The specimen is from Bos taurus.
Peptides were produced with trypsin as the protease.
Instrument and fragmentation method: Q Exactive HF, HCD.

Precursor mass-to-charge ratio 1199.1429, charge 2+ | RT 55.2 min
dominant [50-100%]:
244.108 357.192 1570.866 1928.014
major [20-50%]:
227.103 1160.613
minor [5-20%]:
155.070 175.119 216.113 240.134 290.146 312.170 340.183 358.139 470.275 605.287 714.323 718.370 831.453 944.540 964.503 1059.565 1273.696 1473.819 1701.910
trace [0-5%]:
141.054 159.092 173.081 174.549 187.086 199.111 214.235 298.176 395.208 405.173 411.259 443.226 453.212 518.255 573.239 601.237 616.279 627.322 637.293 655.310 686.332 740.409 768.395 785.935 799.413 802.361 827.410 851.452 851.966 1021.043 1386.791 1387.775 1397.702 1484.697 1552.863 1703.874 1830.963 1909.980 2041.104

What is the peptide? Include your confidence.
GWILPEMPSLITDILLSLDDR
Probability correct: 99%

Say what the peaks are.
159.09 W immonium | 175.12 y1 | 216.11 a2 | 227.10 int. PE | 244.11 b2 | 290.15 y2 | 298.18 int. PSL | 357.19 b3 | 358.14 int. PEM | 405.17 y3 | 411.26 int. PSLI | 470.28 b4 | 518.26 y4 | 605.29 y5 | 655.31 int. PEMPSL | 718.37 y6 | 785.94 y14²⁺ | 799.41 a7 | 827.41 b7 | 831.45 y7 | 851.45 y15²⁺ | 944.54 y8 | 964.50 y17²⁺ | 1021.04 y18²⁺ | 1059.57 y9 | 1160.61 y10 | 1273.70 y11 | 1386.79 y12 | 1473.82 y13 | 1552.86 y14-H2O | 1570.87 y14 | 1701.91 y15 | 1830.96 y16 | 1909.98 y17-H2O | 1928.01 y17 | 2041.10 y18

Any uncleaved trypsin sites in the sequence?
No missed cleavages.